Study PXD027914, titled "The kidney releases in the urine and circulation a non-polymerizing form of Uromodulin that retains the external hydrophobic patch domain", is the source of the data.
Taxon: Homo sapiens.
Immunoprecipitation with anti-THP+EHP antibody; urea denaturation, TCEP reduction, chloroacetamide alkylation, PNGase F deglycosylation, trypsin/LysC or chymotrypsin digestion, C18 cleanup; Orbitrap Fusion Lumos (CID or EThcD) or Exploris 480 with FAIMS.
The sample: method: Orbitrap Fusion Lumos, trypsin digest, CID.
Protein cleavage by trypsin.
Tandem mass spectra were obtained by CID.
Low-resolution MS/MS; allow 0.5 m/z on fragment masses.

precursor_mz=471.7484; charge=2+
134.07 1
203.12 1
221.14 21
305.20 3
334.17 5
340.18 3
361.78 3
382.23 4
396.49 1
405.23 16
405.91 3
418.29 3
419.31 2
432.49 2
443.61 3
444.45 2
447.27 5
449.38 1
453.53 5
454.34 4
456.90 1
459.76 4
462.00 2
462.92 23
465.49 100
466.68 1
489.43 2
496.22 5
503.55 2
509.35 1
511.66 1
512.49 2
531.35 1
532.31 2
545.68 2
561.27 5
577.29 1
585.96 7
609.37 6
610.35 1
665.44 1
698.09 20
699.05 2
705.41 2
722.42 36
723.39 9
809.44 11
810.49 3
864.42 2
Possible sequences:
1. QGPVNLLSD (prob. 0.99)
Modified residues: none; Formula: C40H67N11O15; Precursor error: +0.5 ppm; Matched intensity: 39%; Bond coverage: 5 of 8; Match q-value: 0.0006; Protein match: Inter-alpha-trypsin inhibitor heavy chain H4 (ITIH4, Q14624); Stretches of unproven order: Q1-V4
Assignments: y1 (134.07), y2 (221.14), y3 (334.17), b4 (382.23), y4 (447.27), precursor-H2O^2+ (462.92), b5 (496.22), y5 (561.27), b6 (609.37), b6 M+1 (610.35), b7 (722.42), b7 M+1 (723.39), b8 (809.44), b8 M+1 (810.49)